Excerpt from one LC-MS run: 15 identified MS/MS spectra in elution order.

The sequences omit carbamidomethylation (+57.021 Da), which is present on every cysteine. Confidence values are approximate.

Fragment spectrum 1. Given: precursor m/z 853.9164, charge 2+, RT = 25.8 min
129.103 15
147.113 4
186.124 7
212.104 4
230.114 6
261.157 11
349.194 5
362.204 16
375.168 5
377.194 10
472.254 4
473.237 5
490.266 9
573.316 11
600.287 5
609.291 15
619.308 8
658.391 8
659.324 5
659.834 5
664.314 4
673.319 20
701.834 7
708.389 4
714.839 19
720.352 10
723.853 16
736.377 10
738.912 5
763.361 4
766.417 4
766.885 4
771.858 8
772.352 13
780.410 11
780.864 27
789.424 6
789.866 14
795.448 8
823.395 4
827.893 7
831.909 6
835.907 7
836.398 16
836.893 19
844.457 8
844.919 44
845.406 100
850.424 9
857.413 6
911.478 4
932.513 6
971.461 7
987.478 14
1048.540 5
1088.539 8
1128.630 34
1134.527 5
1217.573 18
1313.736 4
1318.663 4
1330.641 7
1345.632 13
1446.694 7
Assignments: {"y1-18": 129.103, "y1": 147.113, "y2": 261.157, "a3": 349.194, "y3": 362.204, "b3": 377.194, "y4-18": 472.254, "y4-17": 473.237, "y4": 490.266, "b5": 573.316, "b10-18^2+": 600.287, "b10^2+": 609.291, "y5": 619.308, "b11-18^2+": 664.314, "b11^2+": 673.319, "a6": 708.389, "b12-18^2+": 714.839, "y6": 720.352, "b12^2+": 723.853, "b6": 736.377, "b13-18^2+": 771.858, "b13-17^2+": 772.352, "b13^2+": 780.864, "precursor-18^2+": 844.919, "precursor-17^2+": 845.406, "b7": 850.424, "y7": 857.413, "y8": 971.461, "b8": 987.478, "b9": 1088.539, "y9": 1134.527, "b10": 1217.573, "y11": 1330.641, "b11": 1345.632, "b12": 1446.694}
Top candidate: RGYPVYNHTEQTNK, very strong
Molecular formula: C74H111N23O24
Share of listed intensity explained: 68%
Backbone bonds with an ion: 10 of 13
Species: Mus musculus
Observed mass: 1705.818 Da
Further peaks fit a co-eluting peptide: GATYGKPVHHGVNQLK (2+), giving b3 230.114, y6 658.391, y7 795.448, b9 911.478, y8 932.513, b10 1048.540, y10 1128.630, b13 1318.663

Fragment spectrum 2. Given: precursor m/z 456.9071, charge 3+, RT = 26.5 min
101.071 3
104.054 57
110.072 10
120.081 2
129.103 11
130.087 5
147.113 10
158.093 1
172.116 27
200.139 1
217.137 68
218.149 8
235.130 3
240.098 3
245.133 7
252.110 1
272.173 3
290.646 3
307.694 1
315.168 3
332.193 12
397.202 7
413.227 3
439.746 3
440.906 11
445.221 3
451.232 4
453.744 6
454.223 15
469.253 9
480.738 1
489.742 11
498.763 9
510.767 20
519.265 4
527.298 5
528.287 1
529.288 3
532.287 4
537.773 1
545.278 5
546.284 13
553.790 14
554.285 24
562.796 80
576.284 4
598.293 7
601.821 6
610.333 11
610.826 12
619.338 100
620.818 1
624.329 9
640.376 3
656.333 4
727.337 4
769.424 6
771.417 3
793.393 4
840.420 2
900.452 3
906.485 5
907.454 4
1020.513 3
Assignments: {"imm. Q": 101.071, "imm. M": 104.054, "imm. H": 110.072, "y1-18": 129.103, "y1-17": 130.087, "y1": 147.113, "y2-18": 200.139, "a2": 217.137, "y2": 218.149, "y4^2+": 235.130, "b2": 245.133, "internal-HN": 252.110, "y5-18^2+": 290.646, "y3-17": 315.168, "y3": 332.193, "y10^3+": 413.227, "precursor-17^3+": 451.232, "y4": 469.253, "y8^2+": 498.763, "b8^2+": 519.265, "internal-QRIE": 527.298, "b4": 529.288, "y9-18^2+": 553.790, "y9-17^2+": 554.285, "y9^2+": 562.796, "b9^2+": 576.284, "y5": 598.293, "y10-18^2+": 610.333, "y10-17^2+": 610.826, "y10^2+": 619.338, "y6": 727.337, "b6": 771.417, "y7": 840.420, "b7": 900.452}
Top candidate: MLQRIEEHNAK, very strong
Molecular formula: C57H97N19O18S
Share of listed intensity explained: 73%
Backbone bonds with an ion: 10 of 10
Species: Mus musculus
Observed mass: 1367.699 Da

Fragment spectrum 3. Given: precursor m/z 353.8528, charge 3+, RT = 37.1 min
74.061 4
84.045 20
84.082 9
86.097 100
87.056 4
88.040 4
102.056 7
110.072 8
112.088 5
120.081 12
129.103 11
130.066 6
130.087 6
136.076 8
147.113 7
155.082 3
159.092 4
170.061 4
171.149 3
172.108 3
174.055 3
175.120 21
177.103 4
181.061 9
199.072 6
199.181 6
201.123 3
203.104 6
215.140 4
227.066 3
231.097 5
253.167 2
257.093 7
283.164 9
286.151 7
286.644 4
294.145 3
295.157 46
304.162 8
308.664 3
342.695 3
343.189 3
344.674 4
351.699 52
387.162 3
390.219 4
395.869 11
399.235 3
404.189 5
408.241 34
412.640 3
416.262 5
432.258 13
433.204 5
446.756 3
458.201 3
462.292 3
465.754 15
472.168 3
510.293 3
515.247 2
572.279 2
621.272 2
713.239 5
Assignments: {"imm. E-18": 84.045, "imm. L/I": 86.097, "imm. D": 88.040, "a1": 102.056, "imm. R-17": 112.088, "y1": 175.120, "b2-18": 227.066, "y2-18": 286.151, "y4-17^2+": 286.644, "y4^2+": 295.157, "y2": 304.162, "y5-18^2+": 342.695, "y5-17^2+": 343.189, "y5^2+": 351.699, "y6-18^2+": 399.235, "y6^2+": 408.241, "y3": 433.204, "y7^2+": 465.754, "y4-17": 572.279}
Top candidate: EDLIREER, very strong
Molecular formula: C43H74N14O17
Share of listed intensity explained: 59%
Backbone bonds with an ion: 7 of 7
Species: Mus musculus
Observed mass: 1058.537 Da

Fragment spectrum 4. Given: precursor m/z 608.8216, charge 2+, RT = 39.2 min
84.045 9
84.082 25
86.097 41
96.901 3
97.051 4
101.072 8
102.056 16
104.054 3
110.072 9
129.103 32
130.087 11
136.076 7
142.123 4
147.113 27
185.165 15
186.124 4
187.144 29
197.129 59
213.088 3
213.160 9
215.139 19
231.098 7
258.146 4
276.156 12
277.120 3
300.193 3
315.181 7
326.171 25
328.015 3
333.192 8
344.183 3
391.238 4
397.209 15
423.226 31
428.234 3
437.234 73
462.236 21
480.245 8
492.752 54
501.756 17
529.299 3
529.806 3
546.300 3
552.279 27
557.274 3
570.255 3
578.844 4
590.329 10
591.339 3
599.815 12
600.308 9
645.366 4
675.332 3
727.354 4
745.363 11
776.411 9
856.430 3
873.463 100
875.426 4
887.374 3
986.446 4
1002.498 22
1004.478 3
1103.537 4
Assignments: {"imm. E-18": 84.045, "imm. K-17": 84.082, "imm. L/I": 86.097, "imm. E": 102.056, "imm. M": 104.054, "y1-18": 129.103, "y1-17": 130.087, "y1": 147.113, "a2": 187.144, "b2-18": 197.129, "internal-TE-18": 213.088, "b2": 215.139, "internal-TE": 231.098, "y2-18": 258.146, "y2": 276.156, "b3-18": 326.171, "b3": 344.183, "b4-18": 423.226, "y7-18^2+": 428.234, "y7^2+": 437.234, "b8-18^2+": 462.236, "y8-18^2+": 492.752, "y8^2+": 501.756, "y4": 546.300, "y9^2+": 552.279, "precursor-18^2+": 599.815, "precursor-17^2+": 600.308, "y5": 645.366, "internal-PMVRNE": 727.354, "y6": 776.411, "y7-17": 856.430, "y7": 873.463, "y8": 1002.498}
Top candidate: LTEPMVRNEK, very strong
Molecular formula: C51H89N15O17S
Share of listed intensity explained: 81%
Backbone bonds with an ion: 8 of 9
Species: Mus musculus
Observed mass: 1215.629 Da

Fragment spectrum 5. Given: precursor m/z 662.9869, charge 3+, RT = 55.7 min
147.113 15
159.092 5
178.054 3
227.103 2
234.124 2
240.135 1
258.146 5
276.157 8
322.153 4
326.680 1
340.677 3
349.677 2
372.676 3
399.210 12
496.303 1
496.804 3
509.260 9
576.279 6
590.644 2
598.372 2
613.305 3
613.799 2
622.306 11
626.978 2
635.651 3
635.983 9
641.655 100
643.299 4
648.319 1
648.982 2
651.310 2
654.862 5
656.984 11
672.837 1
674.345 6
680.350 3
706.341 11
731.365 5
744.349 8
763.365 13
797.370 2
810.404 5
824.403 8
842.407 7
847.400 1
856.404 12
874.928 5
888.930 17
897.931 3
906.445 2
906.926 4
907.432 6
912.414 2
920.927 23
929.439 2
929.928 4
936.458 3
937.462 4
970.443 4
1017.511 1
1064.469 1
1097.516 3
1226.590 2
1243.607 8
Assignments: {"y1": 147.113, "imm. W": 159.092, "internal-PE": 227.103, "y2-18": 258.146, "y2": 276.157, "b5^2+": 322.153, "b6^2+": 372.676, "b3": 399.210, "y8^2+": 509.260, "y4": 576.279, "y10-18^2+": 613.305, "y10-17^2+": 613.799, "y10^2+": 622.306, "precursor-64^3+": 641.655, "b5": 643.299, "precursor-18^3+": 656.984, "y11^2+": 672.837, "b6-64": 680.350, "b12^2+": 706.341, "b6": 744.349, "b13^2+": 763.365, "y6": 847.400, "b14^2+": 856.404, "b8-64": 906.445, "y15-18^2+": 906.926, "y15-18^2+ M+1": 907.432, "b15-17^2+": 912.414, "b15^2+": 920.927, "b8": 970.443, "y8": 1017.511, "y10-17": 1226.590, "y10": 1243.607}
Top candidate: RNQPM(ox)TPEAVRDNWEK, very strong
Molecular formula: C83H131N27O28S
Share of listed intensity explained: 71%
Backbone bonds with an ion: 9 of 15
Species: Mus musculus
Observed mass: 1985.939 Da

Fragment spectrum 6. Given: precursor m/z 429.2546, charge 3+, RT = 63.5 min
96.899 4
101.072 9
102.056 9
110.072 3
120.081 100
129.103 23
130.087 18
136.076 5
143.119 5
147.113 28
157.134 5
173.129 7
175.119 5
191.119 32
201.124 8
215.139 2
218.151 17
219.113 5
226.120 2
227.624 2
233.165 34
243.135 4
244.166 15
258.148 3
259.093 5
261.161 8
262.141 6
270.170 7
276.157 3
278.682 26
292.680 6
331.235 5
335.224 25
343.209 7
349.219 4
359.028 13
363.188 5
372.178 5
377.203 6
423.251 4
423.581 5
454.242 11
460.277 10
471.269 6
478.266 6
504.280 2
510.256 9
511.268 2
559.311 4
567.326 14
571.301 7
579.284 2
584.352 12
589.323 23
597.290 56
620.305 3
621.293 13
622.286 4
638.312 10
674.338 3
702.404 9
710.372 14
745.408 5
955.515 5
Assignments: {"imm. E": 102.056, "y1-18": 129.103, "y1-17": 130.087, "y1": 147.113, "y2-17": 201.124, "y2": 218.151, "b4-17^2+": 227.624, "b5^2+": 292.680, "y3": 331.235, "b6^2+": 349.219, "internal-LEE": 372.178, "precursor-18^3+": 423.251, "precursor-17^3+": 423.581, "b4-17": 454.242, "y4": 460.277, "b4": 471.269, "b8^2+": 478.266, "b5-17": 567.326, "b5": 584.352, "y5": 589.323, "y6": 702.404, "b8": 955.515}
Top candidate: KRGEILEEIAK, very strong
Molecular formula: C56H100N16O18
Share of listed intensity explained: 32%
Backbone bonds with an ion: 7 of 10
Species: Mus musculus
Observed mass: 1284.742 Da

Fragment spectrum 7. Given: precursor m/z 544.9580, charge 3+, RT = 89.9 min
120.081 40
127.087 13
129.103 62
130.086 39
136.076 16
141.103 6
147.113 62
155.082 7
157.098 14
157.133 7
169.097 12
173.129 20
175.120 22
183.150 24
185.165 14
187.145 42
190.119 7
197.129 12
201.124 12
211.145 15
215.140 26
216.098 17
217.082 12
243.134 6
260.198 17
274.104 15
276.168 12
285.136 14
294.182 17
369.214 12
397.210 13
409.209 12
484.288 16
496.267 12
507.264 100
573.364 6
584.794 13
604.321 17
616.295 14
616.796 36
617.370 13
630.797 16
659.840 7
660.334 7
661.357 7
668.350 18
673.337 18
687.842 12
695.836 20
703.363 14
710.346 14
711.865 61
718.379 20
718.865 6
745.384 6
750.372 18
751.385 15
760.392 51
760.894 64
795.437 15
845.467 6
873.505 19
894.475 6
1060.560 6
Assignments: {"imm. F": 120.081, "y1-18": 129.103, "y1-17": 130.086, "y1": 147.113, "a2": 183.150, "b2": 211.145, "y2": 260.198, "b4-17": 409.209, "y13^3+": 507.264, "y10^2+": 604.321, "y11-17^2+": 659.840, "b6": 660.334, "y11^2+": 668.350, "y12^2+": 711.865, "y13-18^2+": 751.385, "y13^2+": 760.392, "y13^2+ M+1": 760.894, "y9": 1060.560}
Top candidate: IPSQFSEEERVAIK, very strong
Molecular formula: C72H117N19O24
Share of listed intensity explained: 49%
Backbone bonds with an ion: 8 of 13
Species: Mus musculus
Observed mass: 1631.852 Da

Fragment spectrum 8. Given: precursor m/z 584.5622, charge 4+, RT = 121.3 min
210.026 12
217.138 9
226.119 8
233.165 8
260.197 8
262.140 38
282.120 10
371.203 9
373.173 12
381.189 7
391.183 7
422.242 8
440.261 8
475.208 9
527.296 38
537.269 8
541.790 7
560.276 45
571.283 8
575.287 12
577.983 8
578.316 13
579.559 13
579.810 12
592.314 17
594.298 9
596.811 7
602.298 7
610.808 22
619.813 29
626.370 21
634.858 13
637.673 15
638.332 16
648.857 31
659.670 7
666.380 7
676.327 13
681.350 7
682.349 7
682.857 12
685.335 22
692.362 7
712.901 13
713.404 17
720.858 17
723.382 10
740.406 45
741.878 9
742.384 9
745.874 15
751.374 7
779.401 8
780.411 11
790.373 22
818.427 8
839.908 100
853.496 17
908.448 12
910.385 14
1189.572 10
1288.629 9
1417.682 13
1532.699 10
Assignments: {"internal-SGH": 282.120, "internal-VSGH": 381.189, "y4": 440.261, "y5": 527.296, "b10-18^2+": 575.287, "b11-18^2+": 610.808, "b11^2+": 619.813, "y6": 626.370, "b12-18^2+": 676.327, "b12^2+": 685.335, "y7-17": 723.382, "y7": 740.406, "b13^2+": 741.878, "b13^2+ M+1": 742.384, "b6-17": 751.374, "y8": 853.496}
Top candidate: EYKPHLVDQGAMLLNVSGHVK, strong
Molecular formula: C104H167N29O30S
Share of listed intensity explained: 29%
Backbone bonds with an ion: 7 of 20
Species: Mus musculus
Observed mass: 2334.220 Da

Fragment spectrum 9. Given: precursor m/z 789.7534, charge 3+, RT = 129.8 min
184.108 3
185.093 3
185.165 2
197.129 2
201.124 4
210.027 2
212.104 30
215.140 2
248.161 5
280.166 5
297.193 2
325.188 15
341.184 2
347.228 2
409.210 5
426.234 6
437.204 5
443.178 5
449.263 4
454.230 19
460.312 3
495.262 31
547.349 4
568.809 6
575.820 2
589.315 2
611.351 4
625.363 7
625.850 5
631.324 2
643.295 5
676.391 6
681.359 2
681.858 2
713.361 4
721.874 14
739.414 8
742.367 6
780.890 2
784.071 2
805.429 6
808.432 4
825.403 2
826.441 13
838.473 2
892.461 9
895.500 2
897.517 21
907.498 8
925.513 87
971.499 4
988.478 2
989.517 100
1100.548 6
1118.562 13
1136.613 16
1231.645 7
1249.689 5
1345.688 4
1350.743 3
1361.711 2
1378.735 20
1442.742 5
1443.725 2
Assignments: {"internal-PN-28": 184.108, "b2": 185.093, "internal-PV": 197.129, "internal-SL": 201.124, "internal-PN": 212.104, "y2": 248.161, "internal-PNL": 325.188, "y3": 347.228, "internal-EPSE": 443.178, "internal-PNLE": 454.230, "y4": 460.312, "y9^2+": 495.262, "y5": 547.349, "b11^2+": 568.809, "internal-PSEESL": 643.295, "y6": 676.391, "b13-17^2+": 681.359, "b13-17^2+ M+1": 681.858, "y13-17^2+": 713.361, "y13^2+": 721.874, "b7": 739.414, "precursor-17^3+": 784.071, "y7": 805.429, "b8-18": 808.432, "b8": 826.441, "y8": 892.461, "a9": 897.517, "b9-18": 907.498, "b9": 925.513, "y9-18": 971.499, "y9": 989.517, "y10-18": 1100.548, "y10": 1118.562, "b11": 1136.613, "y11": 1231.645, "b12": 1249.689, "y12": 1345.688, "a13": 1350.743, "b13-17": 1361.711, "b13": 1378.735, "y13": 1442.742}
Top candidate: SPVLRADSVPNLEPSEESLVTK, very strong
Molecular formula: C102H171N27O37
Share of listed intensity explained: 88%
Backbone bonds with an ion: 15 of 21
Species: Mus musculus
Observed mass: 2366.238 Da

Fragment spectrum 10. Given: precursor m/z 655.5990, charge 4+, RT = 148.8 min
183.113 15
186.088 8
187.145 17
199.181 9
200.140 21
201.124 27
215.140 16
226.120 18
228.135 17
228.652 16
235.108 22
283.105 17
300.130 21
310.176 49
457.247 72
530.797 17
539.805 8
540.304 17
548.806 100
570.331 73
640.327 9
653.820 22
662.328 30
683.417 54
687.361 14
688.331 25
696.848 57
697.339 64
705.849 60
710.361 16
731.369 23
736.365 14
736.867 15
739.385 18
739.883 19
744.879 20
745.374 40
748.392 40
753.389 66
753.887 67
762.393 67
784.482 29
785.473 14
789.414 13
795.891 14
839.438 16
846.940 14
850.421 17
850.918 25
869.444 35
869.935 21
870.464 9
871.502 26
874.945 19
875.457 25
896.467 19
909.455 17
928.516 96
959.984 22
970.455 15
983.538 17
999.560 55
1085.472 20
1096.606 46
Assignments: {"internal-SL-18": 183.113, "internal-GQ": 186.088, "internal-TL-28": 187.145, "internal-SL": 201.124, "internal-TL": 215.140, "internal-PAG": 226.120, "b3-17": 283.105, "b3": 300.130, "y2": 310.176, "y3": 457.247, "y10-18^2+": 539.805, "internal-VHRF": 540.304, "y10^2+": 548.806, "y4": 570.331, "b12-17^2+": 653.820, "b12^2+": 662.328, "y5": 683.417, "b13-18^2+": 696.848, "b13-17^2+": 697.339, "b13^2+": 705.849, "b8-18": 736.365, "b14-18^2+": 753.389, "b14-17^2+": 753.887, "b14^2+": 762.393, "y7": 871.502, "b17^2+": 874.945, "b18-18^2+": 909.455, "y8": 928.516, "b19-18^2+": 959.984, "y9": 999.560, "y10": 1096.606}
Top candidate: NGQNAAVVHRFESLPAGSTLIFYK, strong
Molecular formula: C119H183N33O34
Share of listed intensity explained: 66%
Backbone bonds with an ion: 11 of 23
Species: Mus musculus
Observed mass: 2618.367 Da

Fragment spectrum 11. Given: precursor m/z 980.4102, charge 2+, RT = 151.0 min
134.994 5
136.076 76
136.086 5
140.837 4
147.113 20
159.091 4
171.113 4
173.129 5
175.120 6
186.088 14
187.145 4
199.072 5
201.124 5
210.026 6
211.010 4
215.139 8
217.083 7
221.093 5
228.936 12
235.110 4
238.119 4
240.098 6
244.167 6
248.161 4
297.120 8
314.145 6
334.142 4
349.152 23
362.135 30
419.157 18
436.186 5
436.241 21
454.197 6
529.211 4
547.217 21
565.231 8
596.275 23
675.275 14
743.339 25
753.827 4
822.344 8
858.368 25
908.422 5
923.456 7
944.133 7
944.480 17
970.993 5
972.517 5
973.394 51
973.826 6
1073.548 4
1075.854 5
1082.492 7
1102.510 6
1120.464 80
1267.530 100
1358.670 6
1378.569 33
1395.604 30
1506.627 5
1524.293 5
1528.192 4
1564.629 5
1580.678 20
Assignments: {"imm. Y": 136.076, "y1": 147.113, "internal-GQ": 186.088, "b2-18": 199.072, "b2": 217.083, "internal-YG": 221.093, "y2": 248.161, "internal-GQQ": 314.145, "internal-YGQ": 349.152, "b3-18": 362.135, "b4-18": 419.157, "internal-SYGQ": 436.186, "y4": 436.241, "b5-18": 547.217, "b5": 565.231, "y5": 596.275, "b6-18": 675.275, "y6": 743.339, "y12-17^2+": 753.827, "b7-18": 822.344, "y7": 858.368, "y8": 973.394, "y9": 1120.464, "y10": 1267.530, "y11-17": 1378.569, "y11": 1395.604, "y12-17": 1506.627, "y13": 1580.678}
Top candidate: ESYGQQFFDDFCSTTK, very strong
Molecular formula: C86H118N20O31S
Share of listed intensity explained: 76%
Backbone bonds with an ion: 12 of 15
Species: Mus musculus
Observed mass: 1958.806 Da

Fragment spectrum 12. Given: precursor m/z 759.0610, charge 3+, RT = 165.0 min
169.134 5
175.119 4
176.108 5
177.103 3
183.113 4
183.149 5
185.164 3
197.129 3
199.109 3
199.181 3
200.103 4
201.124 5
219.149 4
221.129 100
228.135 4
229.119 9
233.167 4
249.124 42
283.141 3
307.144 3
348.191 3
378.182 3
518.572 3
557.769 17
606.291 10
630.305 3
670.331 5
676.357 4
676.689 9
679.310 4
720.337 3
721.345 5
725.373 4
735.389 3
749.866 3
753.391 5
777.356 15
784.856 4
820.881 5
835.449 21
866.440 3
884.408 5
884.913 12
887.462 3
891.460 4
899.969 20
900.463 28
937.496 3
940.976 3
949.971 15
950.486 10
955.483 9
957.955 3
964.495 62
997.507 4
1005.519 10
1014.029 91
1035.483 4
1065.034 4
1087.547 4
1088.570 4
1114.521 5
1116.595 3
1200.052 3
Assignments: {"internal-SI-18": 183.113, "internal-SI": 201.124, "a2": 221.129, "internal-VE": 229.119, "b2": 249.124, "b3": 348.191, "y16^3+": 676.357, "y16^3+ M+1": 676.689, "y17^3+": 725.373, "y11^2+": 735.389, "precursor-17^3+": 753.391, "y13^2+": 835.449, "b14-18^2+": 891.460, "y14^2+": 899.969, "b14^2+": 900.463, "y15-18^2+": 955.483, "y15^2+": 964.495, "y16-17^2+": 1005.519, "y16^2+": 1014.029, "b17^2+": 1065.034, "y17^2+": 1087.547}
Top candidate: TFVEESIYREFLERTVEK, strong
Molecular formula: C103H159N25O33
Share of listed intensity explained: 67%
Backbone bonds with an ion: 8 of 17
Species: Mus musculus
Observed mass: 2274.161 Da

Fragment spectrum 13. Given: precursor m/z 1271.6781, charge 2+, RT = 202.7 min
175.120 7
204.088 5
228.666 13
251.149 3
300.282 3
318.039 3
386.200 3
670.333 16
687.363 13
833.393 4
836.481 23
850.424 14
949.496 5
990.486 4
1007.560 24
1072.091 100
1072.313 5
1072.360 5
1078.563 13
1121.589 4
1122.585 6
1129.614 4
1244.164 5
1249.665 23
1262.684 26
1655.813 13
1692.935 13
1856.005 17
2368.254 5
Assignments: {"y1": 175.120, "y5-17": 670.333, "y5": 687.363, "y6-17": 833.393, "y14^2+": 836.481, "y6": 850.424, "y7": 949.496, "y18^2+": 1007.560, "y19^2+": 1072.091, "y20^2+": 1129.614, "precursor-18^2+": 1262.684, "b17": 1692.935, "b18": 1856.005, "b22": 2368.254}
Top candidate: VNADEVGGEALGRLLVVYPWTQR, strong
Molecular formula: C114H180N32O34
Share of listed intensity explained: 72%
Backbone bonds with an ion: 8 of 22
Observed mass: 2541.342 Da

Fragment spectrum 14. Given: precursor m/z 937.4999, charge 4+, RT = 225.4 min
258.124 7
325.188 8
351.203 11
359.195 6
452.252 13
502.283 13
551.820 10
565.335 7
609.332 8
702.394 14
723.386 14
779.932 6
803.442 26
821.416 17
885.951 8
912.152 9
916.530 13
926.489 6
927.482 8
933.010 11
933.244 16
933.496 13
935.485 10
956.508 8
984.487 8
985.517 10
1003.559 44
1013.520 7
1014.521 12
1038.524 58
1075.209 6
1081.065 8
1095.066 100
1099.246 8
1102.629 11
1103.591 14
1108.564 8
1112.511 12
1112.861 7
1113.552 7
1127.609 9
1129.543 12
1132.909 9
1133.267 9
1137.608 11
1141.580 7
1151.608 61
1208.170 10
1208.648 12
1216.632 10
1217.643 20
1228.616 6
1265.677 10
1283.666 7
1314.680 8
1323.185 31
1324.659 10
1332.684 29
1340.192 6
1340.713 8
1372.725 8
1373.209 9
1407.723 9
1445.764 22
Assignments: {"y3": 351.203, "y4": 452.252, "y9^2+": 502.283, "y10^2+": 551.820, "y5": 565.335, "y11^2+": 609.332, "y6": 702.394, "y13^2+": 723.386, "y14^2+": 779.932, "y7": 803.442, "b16^2+": 885.951, "y8": 916.530, "b17-18^2+": 927.482, "precursor-17^4+": 933.244, "precursor-17^4+ M+1": 933.496, "y9": 1003.559, "b9": 1014.521, "b19^2+": 1038.524, "b20^2+": 1095.066, "b30^3+": 1099.246, "y10": 1102.629, "b10": 1129.543, "b21^2+": 1151.608, "y11": 1217.643, "b23^2+": 1265.677, "y12-18": 1314.680, "b24^2+": 1323.185, "y12": 1332.684, "b25^2+": 1372.725, "b26-17^2+": 1407.723, "y13": 1445.764}
Top candidate: ELVSRQVSDDLTERAATFGLILDDVSLTHLTFGK, strong
Molecular formula: C165H268N44O55
Share of listed intensity explained: 68%
Backbone bonds with an ion: 16 of 33
Observed mass: 3745.970 Da

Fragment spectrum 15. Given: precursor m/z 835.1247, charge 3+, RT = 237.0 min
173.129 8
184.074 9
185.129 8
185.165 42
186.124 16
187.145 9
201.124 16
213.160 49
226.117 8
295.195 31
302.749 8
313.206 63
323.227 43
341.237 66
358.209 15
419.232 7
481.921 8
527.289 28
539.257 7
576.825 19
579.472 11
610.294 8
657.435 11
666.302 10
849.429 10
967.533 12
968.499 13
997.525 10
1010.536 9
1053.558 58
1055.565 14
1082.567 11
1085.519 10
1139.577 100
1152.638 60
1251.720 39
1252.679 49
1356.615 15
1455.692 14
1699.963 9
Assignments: {"internal-AL": 185.129, "internal-VI-28": 185.165, "internal-VI": 213.160, "b10^2+": 527.289, "b11^2+": 576.825, "y9": 967.533, "b10": 1053.558, "y10": 1082.567, "y11": 1139.577, "b11": 1152.638, "b12": 1251.720, "y12": 1252.679}
Top candidate: GILERLNAGEVVIGDGGFVFALEK, strong
Molecular formula: C114H183N29O34
Share of listed intensity explained: 51%
Backbone bonds with an ion: 6 of 23
Observed mass: 2502.352 Da

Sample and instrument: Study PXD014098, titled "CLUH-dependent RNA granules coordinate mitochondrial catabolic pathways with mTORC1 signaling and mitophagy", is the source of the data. Species of origin: Mus musculus. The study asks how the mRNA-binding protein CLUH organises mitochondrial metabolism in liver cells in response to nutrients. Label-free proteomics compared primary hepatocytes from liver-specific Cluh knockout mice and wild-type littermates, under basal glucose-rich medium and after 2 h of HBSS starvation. Recorded for this sample: material: primary hepatocytes; genotype: liver-specific Cluh knockout. The digesting enzyme was trypsin. The instrument in this experiment was Q Exactive; ions were fragmented by HCD.